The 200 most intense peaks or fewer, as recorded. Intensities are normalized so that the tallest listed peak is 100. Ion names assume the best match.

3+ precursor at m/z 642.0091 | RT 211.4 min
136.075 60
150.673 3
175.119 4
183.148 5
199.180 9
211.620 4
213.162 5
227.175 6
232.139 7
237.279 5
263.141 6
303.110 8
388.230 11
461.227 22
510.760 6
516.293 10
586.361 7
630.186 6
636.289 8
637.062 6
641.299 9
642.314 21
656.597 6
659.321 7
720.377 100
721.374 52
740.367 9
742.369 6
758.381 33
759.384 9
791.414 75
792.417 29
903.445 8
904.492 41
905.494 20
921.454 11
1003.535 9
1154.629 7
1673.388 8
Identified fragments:
- y1, 175.119
- y2, 232.139
- y4, 388.230
- y5, 516.293
- y7, 720.377
- y8, 791.414
- y9, 904.492
- b3, 303.110
- b7, 659.321
- b8, 758.381
- b9, 921.454
- b8-H2O, 740.367
- b9-H2O, 903.445
- VY internal, 263.141
- Imm-Y, 136.075
- y7 M+1, 721.374
- b8 M+1, 759.384
- y8 M+1, 792.417
- y9 M+1, 905.494
Rank 1: C[+57.0215]AAVGSIVYVLAGFQGVGR (confident)
Chemical formula: C86H138N24O24S | Matched intensity: 76% | Bonds covered: 11 of 18 | Taxon: Homo sapiens | Stretches of unproven order: C1-A3, V4-I7, G13-F14, G16-V17

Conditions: The sample under study is from Homo sapiens. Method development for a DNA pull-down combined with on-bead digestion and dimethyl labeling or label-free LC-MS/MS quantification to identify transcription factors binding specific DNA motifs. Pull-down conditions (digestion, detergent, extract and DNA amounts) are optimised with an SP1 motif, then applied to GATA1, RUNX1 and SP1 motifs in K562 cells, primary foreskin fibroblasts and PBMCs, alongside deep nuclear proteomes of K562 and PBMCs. Conditions of this sample: strain: K562; treatment: none (nuclear proteome); extract: nuclear extract, FASP digest; method: label-free, SAX fractionation; fraction: SAX pH 4. The protease here was trypsin. Method used for fragmentation: HCD.